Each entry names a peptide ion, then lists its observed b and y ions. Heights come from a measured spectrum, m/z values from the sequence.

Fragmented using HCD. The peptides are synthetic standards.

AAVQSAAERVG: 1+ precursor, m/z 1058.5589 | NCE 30
(242.150) 133 b3
(331.209) 985 y3
(370.208) 146 b4
(457.241) 234 b5
(460.251) 166 y4
(528.278) 405 b6
(599.315) 227 b7
(602.326) 163 y6
(689.358) 194 y7
(728.357) 278 b8
(884.458) 1000 b9
(983.527) 396 b10

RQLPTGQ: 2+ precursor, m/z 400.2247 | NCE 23
(147.076) 412 y1
(204.098) 444 y2
(285.167) 153 b2
(305.146) 69 y3
(398.251) 1000 b3
(402.198) 437 y4
(596.352) 617 b5
(653.373) 569 b6

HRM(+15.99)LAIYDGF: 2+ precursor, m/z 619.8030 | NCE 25
(166.086) 182 y1
(223.108) 188 y2
(294.167) 41 b2
(313.166) 124 b5^2
(338.135) 125 y3
(369.708) 218 b6^2
(451.239) 256 b7^2
(501.198) 205 y4
(508.753) 1000 b8^2
(537.263) 525 b9^2
(554.287) 69 b4
(614.282) 46 y5
(625.324) 203 b5
(685.319) 17 y6
(738.408) 581 b6
(901.471) 219 b7
(945.439) 17 y8
(1016.498) 131 b8
(1073.520) 99 b9
(1101.540) 37 y9

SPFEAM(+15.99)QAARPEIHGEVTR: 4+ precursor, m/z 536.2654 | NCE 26
(175.119) 27 y1
(185.092) 212 b2
(332.160) 97 b3
(349.683) 66 y6^2
(375.235) 22 y3
(406.225) 210 y7^2
(461.203) 73 b4
(504.278) 24 y4
(519.272) 22 y9^2
(527.921) 62 b14^3
(537.607) 111 y14^3
(553.258) 15 b10^2
(561.286) 690 y15^3
(589.942) 19 b16^3
(597.323) 30 y10^2
(604.300) 494 y16^3
(632.841) 60 y11^2
(653.323) 1000 y17^3
(656.648) 32 b18^3
(666.306) 98 b12^2
(668.360) 56 y12^2
(685.674) 66 y18^3
(698.358) 31 y6
(722.848) 31 b13^2
(732.389) 75 y13^2
(805.907) 36 y14^2
(841.426) 108 y15^2

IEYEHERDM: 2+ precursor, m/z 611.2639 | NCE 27
(243.134) 561 b2
(344.148) 170 y5^2
(406.197) 79 b3
(421.186) 113 y3
(479.225) 101 b7^2
(490.201) 960 y7^2
(535.240) 43 b4
(536.738) 187 b8^2
(550.229) 242 y4
(554.722) 581 y8^2
(672.299) 60 b5
(687.288) 610 y5
(801.341) 34 b6
(816.331) 467 y6
(979.394) 1000 y7
(1108.436) 283 y8

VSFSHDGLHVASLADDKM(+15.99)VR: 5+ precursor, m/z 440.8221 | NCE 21
(175.119) 40 y1
(187.108) 201 b2
(275.163) 122 y4^2
(332.676) 1000 y5^2
(421.223) 141 y3
(425.708) 56 y7^2
(453.235) 99 y12^3
(490.733) 223 b9^2
(509.936) 116 y14^3
(525.766) 269 y9^2
(548.279) 93 y15^3
(561.285) 522 y10^2
(575.786) 90 b11^2
(593.960) 158 b17^3
(593.965) 158 y16^3
(610.819) 154 y11^2
(619.302) 117 b12^2
(622.976) 656 y17^3
(664.345) 52 y5
(675.844) 121 b13^2

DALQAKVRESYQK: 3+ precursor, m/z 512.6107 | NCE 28
(147.113) 161 y1
(187.071) 335 b2
(275.171) 16 y2
(300.155) 149 b3
(405.709) 30 y6^2
(428.214) 39 b4
(455.243) 43 y7^2
(499.251) 27 b5
(506.283) 47 b9^2
(519.291) 132 y8^2
(549.799) 29 b10^2
(554.809) 562 y9^2
(618.838) 1000 y10^2
(631.330) 91 b11^2
(654.309) 73 y5
(675.380) 913 y11^2
(695.360) 129 b12^2
(710.899) 29 y12^2